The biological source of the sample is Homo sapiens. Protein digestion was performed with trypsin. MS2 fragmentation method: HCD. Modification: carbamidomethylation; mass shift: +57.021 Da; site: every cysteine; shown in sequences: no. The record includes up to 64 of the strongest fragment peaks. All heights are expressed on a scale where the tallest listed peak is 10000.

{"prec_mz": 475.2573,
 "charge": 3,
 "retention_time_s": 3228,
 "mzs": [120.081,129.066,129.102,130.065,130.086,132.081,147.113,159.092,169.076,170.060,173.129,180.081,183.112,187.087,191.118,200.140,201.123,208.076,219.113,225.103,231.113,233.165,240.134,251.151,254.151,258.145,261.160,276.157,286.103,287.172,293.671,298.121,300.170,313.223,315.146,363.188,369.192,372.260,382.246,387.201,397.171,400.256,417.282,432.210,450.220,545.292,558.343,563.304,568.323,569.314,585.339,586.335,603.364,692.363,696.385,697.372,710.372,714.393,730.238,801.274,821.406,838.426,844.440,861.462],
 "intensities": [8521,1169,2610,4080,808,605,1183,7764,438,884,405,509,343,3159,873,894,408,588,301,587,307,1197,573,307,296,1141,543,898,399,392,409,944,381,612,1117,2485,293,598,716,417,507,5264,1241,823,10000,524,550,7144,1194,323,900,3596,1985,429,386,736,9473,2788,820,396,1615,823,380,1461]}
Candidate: KASLWQFLSSEK
Chance of being right: 0.99
Next best: none close
Modified residues: none
Molecular formula: C66H102N16O19
Calculated monoisotopic mass: 1422.7507 Da
Precursor mass error: -0.5 ppm
Matched intensity: 78%
Backbone bonds with an ion: 10 of 11
Order taken from the database: K1-A2
What each peak is:
ion	m/z
Imm-F	120.08
y1-H2O	129.10
y1-NH3	130.09
y1	147.11
Imm-W	159.09
int(SL-CO)	173.13
b2-NH3	183.11
b2	200.14
int(SL)	201.12
int(FL-CO)	233.17
y2-H2O	258.15
int(FL)	261.16
y2	276.16
b3	287.17
b5 2+	293.67
int(LW)	300.17
int(WQ)	315.15
y3	363.19
int(SLW-H2O)	369.19
a4	372.26
b4-H2O	382.25
int(SLW)	387.20
b4	400.26
y4-H2O	432.21
y4	450.22
y5-H2O	545.29
a5	558.34
y5	563.30
b5-H2O	568.32
b5-NH3	569.31
b5	586.34
y6-H2O	692.36
b6-H2O	696.39
b6-NH3	697.37
y6	710.37
b6	714.39
y7-NH3	821.41
y7	838.43
b7-NH3	844.44
b7	861.46